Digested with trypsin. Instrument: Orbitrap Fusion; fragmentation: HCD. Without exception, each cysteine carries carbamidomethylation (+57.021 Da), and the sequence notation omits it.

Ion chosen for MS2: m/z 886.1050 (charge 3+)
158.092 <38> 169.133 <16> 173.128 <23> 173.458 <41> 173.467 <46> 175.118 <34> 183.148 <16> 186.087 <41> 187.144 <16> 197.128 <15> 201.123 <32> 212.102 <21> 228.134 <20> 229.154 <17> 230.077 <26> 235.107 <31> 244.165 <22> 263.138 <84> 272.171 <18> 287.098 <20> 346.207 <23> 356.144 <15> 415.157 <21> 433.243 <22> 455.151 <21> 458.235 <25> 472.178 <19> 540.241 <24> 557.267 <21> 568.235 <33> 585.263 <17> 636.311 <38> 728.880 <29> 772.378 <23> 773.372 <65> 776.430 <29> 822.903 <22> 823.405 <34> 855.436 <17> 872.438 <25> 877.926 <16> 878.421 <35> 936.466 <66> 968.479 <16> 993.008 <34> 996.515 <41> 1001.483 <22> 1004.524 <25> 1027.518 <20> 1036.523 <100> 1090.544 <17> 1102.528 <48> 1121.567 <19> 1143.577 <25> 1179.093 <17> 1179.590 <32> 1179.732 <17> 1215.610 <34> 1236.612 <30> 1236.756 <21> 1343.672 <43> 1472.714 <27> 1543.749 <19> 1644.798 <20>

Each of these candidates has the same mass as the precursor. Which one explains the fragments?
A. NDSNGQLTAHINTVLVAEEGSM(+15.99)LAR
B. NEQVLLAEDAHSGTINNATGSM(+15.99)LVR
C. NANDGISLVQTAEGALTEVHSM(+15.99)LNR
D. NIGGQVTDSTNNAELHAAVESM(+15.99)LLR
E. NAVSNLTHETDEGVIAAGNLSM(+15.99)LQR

Pick C, NANDGISLVQTAEGALTEVHSM(+15.99)LNR. b and y ions that find a matching peak: 2 for A, 3 for B, 22 for C, 3 for D and 2 for E.

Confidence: very high
Peak annotations: y1 at 175.118, y5 at 636.311, y6 at 773.372, y7 at 872.438, y8 at 1001.483, y9 at 1102.528, y10 at 1215.610, y12 at 1343.672, y13 at 1472.714, y14 at 1543.749, y14^2 at 772.378, y15 at 1644.798, y15^2 at 822.903, y17^2 at 936.466, y18^2 at 993.008, y19^2 at 1036.523, y21^2 at 1121.567, y22^2 at 1179.093, b2 at 186.087, b4 at 415.157, b5 at 472.178, b6 at 585.263, y16-H2O^2 at 877.926, y16-NH3^2 at 878.421, y19-CH4SO^2 at 1004.524, y19-H2O^2 at 1027.518, b5-NH3 at 455.151, b6-NH3 at 568.235, a2 at 158.092, a6 at 557.267, internal IS-CO at 173.128, internal IS at 201.123, internal VQ at 228.134, internal ND at 230.077, internal NDG at 287.098, y15^2+i at 823.405, y22^2+i at 1179.590